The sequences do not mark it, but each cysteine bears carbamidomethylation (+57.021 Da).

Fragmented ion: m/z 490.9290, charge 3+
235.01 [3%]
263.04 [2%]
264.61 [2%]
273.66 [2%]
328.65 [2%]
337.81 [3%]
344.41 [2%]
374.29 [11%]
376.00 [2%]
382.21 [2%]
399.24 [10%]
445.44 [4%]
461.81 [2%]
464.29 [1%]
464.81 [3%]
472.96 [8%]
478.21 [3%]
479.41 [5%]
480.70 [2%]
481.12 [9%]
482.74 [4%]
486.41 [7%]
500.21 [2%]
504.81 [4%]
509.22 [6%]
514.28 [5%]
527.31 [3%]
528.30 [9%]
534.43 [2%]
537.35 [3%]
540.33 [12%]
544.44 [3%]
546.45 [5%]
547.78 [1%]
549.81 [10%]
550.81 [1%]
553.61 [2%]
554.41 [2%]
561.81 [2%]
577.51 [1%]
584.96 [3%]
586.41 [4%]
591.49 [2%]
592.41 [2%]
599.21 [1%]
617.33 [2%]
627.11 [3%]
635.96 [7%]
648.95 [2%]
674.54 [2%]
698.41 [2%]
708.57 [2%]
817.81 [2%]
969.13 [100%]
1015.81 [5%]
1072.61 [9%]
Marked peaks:
374.29	y3
445.44	y4
546.45	y5
337.81	y7^2+
472.96	y10^2+
1072.61	y12
586.41	y13^2+
635.96	y14^2+
527.31	b6
698.41	b8
584.96	b14^2+
648.95	b15^2+
504.81	b12-H2O^2+
540.33	b13-H2O^2+
399.24	b4 or b9^2+
Plausible peptides:
#1 VTVVGAGNVGATAAQR (confidence 99%)
Molecular formula: C61H107N21O21 | Error: -20.3 ppm | Share of listed intensity explained: 28% | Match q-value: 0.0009 | Measured neutral mass: 1469.765 Da | Residues whose order the peaks leave open: V1-T2, G5-A6, G7-N8, G10-A11

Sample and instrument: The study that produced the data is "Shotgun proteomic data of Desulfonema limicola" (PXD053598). Derived from Desulfonema limicola str. Jadebusen. enzyme=trypsin. Analysis was carried out on Bruker Daltonics amaZon series. Fragment m/z values are accurate only to about 0.5.